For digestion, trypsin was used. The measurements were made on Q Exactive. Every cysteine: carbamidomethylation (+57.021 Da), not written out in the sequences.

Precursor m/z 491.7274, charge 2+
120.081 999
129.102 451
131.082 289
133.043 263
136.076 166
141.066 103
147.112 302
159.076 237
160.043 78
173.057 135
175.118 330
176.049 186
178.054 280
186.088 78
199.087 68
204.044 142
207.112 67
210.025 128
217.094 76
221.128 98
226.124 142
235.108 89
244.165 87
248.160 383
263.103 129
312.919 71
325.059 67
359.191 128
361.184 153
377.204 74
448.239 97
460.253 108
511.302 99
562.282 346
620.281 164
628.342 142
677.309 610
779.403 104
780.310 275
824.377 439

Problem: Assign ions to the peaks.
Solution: {"147.112": "y1 +K", "248.160": "y2 +T", "377.204": "y3 +E", "448.239": "y4 +A", "562.282": "y5 +N", "677.309": "y6 +D", "824.377": "y7 +F", "159.076": "b2 +GT", "129.102": "y1-H2O", "359.191": "y3-H2O", "141.066": "b2-H2O", "131.082": "a2", "186.088": "internal NA", "235.108": "internal FD-CO", "263.103": "internal FD", "120.081": "immonium F"}

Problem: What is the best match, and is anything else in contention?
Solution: GTFDNAETK - 99%

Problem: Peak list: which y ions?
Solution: y1, y2, y3, y4, y5, y6 and y7.